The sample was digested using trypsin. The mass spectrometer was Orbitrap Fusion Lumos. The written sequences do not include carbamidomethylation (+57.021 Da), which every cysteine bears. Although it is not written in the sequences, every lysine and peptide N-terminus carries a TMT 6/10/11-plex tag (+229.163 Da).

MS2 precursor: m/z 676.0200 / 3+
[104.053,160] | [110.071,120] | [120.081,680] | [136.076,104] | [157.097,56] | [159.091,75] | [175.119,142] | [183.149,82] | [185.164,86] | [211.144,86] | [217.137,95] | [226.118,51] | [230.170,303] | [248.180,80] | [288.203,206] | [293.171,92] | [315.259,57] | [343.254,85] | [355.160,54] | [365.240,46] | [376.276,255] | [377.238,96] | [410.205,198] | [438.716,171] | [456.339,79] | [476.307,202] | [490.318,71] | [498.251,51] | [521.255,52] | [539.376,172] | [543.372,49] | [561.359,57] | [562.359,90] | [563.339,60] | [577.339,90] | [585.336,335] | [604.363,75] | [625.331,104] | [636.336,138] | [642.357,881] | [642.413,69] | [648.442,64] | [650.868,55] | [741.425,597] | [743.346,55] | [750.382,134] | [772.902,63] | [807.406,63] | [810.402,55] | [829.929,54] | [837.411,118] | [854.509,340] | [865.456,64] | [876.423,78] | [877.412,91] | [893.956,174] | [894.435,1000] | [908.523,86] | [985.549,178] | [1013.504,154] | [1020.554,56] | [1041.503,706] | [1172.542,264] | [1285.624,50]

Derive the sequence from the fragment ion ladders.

Taking the precursor at m/z 676.0200 with its charge of 3+, we get a neutral mass of 2025.038 Da.

Here is the y series, read from the C-terminus and starting from water plus a proton (19.018):
y1 175.119: +156.101 = R
y2 288.203: +113.084 = L/I
y(n) 585.336: +297.133 = a gap (residues unknown)
y(n) 642.357: +57.021 = G
y(n) 741.425: +99.068 = V
y(n) 854.509: +113.084 = L/I
y(n) 985.549: +131.040 = M
Delta (MH+ - last y): 1040.50 = a gap (residues unknown)

b-ion series, N-terminus onward, starting at 1.007 (a proton):
b1 377.238: +376.231 = F with the terminal +229.16
b2 476.307: +99.069 = V
b3 636.336: +160.029 = C(+57.02)
b4 750.382: +114.046 = N
b5 837.411: +87.029 = S
b6 894.435: +57.024 = G
b7 1041.503: +147.068 = F
b8 1172.542: +131.039 = M
b9 1285.624: +113.082 = L/I

The steps fix FVCNSGFMLVG[297.133]LR, where a mass stands for residues that they leave open. Any L could be I.

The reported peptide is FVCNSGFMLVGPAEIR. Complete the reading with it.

PAE accounts for the 297.133 gap (calc. 297.132).
The peptide's calculated mass is 2025.038 Da.

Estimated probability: 99%
Explained peaks:
imm M: 104.053
imm F: 120.081
int VG: 157.097
y(1): 175.119
int GPA: 226.118
tag ion: 230.170
y(2): 288.203
y(5)^2+: 293.171
int GPAE: 355.160
b(1): 377.238
b(2): 476.307
y(5): 585.336
y(6)-NH3: 625.331
b(3): 636.336
y(6): 642.357
y(7): 741.425
b(4): 750.382
b(5): 837.411
y(8): 854.509
b(6)-H2O: 876.423
b(6)-NH3: 877.412
b(6): 894.435
y(9): 985.549
a(7): 1013.504
b(7): 1041.503
b(8): 1172.542
b(9): 1285.624